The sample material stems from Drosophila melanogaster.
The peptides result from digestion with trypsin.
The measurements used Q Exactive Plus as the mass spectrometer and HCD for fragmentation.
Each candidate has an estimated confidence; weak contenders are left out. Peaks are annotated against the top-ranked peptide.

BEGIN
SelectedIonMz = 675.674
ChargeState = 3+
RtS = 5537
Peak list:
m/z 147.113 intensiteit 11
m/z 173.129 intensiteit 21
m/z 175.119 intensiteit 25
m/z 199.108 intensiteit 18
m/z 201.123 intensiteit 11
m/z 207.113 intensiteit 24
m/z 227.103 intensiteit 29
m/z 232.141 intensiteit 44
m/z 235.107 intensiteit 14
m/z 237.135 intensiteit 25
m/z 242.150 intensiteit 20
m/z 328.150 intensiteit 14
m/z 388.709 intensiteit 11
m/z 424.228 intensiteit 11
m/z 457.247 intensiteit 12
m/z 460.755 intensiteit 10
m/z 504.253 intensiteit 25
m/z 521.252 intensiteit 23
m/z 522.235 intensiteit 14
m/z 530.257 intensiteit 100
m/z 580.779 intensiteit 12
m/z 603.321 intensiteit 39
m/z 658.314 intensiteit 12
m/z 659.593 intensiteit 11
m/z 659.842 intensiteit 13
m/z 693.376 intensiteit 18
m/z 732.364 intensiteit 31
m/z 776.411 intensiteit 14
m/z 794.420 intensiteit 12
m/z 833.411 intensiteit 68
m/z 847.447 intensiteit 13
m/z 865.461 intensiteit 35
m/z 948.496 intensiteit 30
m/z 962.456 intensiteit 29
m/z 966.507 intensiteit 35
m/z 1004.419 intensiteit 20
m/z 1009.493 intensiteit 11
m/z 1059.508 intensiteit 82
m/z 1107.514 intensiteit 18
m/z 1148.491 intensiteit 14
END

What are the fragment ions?
mz,ion
175.119,y1
504.253,y4
603.321,y5
732.364,y6
833.411,y7
962.456,y8
1059.508,y9
530.257,y9^2
580.779,y10^2
237.135,b2
693.376,b6
794.420,b7
865.461,b8
966.507,b9
521.252,y9-18^2
658.314,y12-17^2
776.411,b7-18
388.709,b7-18^2
847.447,b8-18
424.228,b8-18^2
948.496,b9-18
173.129,VT-28 internal
199.108,TP internal
201.123,VT internal
227.103,PE internal
328.150,TPE internal
457.247,PM[+15.9949]LV internal

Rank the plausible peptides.
1. VHPM[+15.9949]LVTATPETEVNNTR: secure